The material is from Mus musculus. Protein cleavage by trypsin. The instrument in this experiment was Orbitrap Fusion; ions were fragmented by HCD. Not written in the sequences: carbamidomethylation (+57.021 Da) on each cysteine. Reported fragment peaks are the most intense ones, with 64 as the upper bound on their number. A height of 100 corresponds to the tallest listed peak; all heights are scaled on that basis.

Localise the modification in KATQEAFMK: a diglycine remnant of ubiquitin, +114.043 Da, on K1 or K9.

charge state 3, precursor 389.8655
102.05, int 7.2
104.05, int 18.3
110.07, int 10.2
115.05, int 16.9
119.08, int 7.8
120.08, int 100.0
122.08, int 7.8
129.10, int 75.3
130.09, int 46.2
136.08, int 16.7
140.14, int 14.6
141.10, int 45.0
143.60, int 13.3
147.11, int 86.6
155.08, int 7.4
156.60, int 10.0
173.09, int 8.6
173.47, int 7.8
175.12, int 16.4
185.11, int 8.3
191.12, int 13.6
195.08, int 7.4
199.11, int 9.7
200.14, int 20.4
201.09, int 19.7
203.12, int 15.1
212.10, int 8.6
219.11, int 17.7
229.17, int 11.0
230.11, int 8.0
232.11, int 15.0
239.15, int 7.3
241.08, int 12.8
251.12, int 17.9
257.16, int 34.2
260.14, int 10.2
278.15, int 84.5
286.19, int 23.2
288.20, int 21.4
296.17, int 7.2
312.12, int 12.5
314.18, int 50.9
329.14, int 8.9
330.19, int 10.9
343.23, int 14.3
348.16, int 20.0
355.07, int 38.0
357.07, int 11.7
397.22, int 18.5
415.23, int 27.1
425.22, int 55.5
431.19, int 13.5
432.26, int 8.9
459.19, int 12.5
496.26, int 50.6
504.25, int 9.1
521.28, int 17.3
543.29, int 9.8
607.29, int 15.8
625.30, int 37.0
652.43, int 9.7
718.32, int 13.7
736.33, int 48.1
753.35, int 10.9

Position of the modification: K1. Written out: K(gg)ATQEAFMK. Compatible with y1 at 147.11, y2 at 278.15 and y3 at 425.22: K1. Not compatible: K9.

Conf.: 0.99
Explained peaks: [(102.05, "imm E"), (104.05, "imm M"), (120.08, "imm F"), (129.10, "y1-H2O"), (130.09, "y1-NH3"), (147.11, "y1"), (155.08, "int(AT-H2O)"), (173.09, "int(AT)"), (191.12, "int(AF-CO)"), (199.11, "b3-H2O++"), (201.09, "int(EA)"), (212.10, "int(TQ-H2O)"), (219.11, "int(AF)"), (230.11, "int(TQ)"), (260.14, "y2-H2O"), (278.15, "y2"), (286.19, "a2"), (296.17, "b2-H2O"), (314.18, "b2"), (329.14, "int(QEA)"), (348.16, "int(EAF)"), (397.22, "b3-H2O"), (415.23, "b3"), (425.22, "y3"), (496.26, "y4"), (543.29, "b4"), (607.29, "y5-H2O"), (625.30, "y5"), (736.33, "y6-NH3"), (753.35, "y6")]